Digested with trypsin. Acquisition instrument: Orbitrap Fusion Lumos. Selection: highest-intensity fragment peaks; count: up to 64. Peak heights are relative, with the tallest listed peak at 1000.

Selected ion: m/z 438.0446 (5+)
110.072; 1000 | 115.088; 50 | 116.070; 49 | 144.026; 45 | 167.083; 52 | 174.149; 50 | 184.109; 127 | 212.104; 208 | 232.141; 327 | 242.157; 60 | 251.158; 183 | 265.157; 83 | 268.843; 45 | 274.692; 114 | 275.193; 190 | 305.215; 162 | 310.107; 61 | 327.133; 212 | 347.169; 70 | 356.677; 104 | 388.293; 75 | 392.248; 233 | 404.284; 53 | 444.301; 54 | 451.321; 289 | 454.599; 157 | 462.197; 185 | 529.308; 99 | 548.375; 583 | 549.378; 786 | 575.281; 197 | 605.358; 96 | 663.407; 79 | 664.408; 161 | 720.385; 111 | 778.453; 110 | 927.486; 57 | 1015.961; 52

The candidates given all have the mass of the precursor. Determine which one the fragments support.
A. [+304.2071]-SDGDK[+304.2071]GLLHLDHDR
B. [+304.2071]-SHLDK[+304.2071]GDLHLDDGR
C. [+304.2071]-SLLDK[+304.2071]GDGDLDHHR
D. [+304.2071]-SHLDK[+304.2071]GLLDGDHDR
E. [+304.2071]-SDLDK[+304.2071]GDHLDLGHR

B fits best. Match counts for b and y ions: 1 for A, 9 for B, 1 for C, 3 for D and 1 for E.

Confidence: very high, 99%
Assignments:
110.072,Imm-H
232.141,y2
392.248,b1
575.281,y5
462.197,y4
305.215,intact tag
454.599,b7³⁺
720.385,internal-DK[+304.2071]GD
356.677,y6²⁺
529.308,b2
605.358,internal-DK[+304.2071]G
265.157,b2²⁺
347.169,y3